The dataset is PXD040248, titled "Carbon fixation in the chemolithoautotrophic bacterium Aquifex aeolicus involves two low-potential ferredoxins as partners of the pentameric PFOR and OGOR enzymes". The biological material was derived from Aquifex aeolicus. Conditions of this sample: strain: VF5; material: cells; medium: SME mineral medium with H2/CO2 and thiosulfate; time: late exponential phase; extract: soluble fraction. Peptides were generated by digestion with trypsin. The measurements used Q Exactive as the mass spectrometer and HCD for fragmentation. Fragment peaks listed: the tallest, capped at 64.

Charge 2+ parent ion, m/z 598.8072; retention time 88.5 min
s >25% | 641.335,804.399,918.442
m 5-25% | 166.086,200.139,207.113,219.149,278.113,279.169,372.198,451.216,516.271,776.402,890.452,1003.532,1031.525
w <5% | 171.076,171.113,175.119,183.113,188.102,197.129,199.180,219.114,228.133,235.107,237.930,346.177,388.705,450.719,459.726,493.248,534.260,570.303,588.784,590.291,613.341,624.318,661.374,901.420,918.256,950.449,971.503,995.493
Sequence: NTRPTAYNLF
Confidence in the match: confident
PTMs: none | Monoisotopic mass: 1195.5986 Da | Intensity explained: 82% | Bonds covered: 6 of 9 | Source protein: Methylthioribose-1-phosphate isomerase (mtnA, O67879) | Position in protein: 209-218 | Taxon: Aquifex aeolicus | Precursor neutral mass: 1195.600 Da | Termini: one end was not made by the enzyme | Order taken from the database: N1-R3, P4-T5
Annotation: 166.086 (y1), 188.102 (a2), 200.139 (int NL-CO), 207.113 (int AY-CO), 228.133 (int NL), 235.107 (int AY), 278.113 (int YN), 279.169 (y2), 372.198 (b3), 450.719 (b8-H2O²⁺), 451.216 (b8-NH3²⁺), 459.726 (b8²⁺), 516.271 (b9²⁺), 570.303 (b5), 590.291 (precursor-NH3²⁺), 613.341 (a6), 641.335 (b6), 776.402 (a7), 804.399 (b7), 890.452 (a8), 901.420 (b8-NH3), 918.442 (b8), 1003.532 (a9), 1031.525 (b9)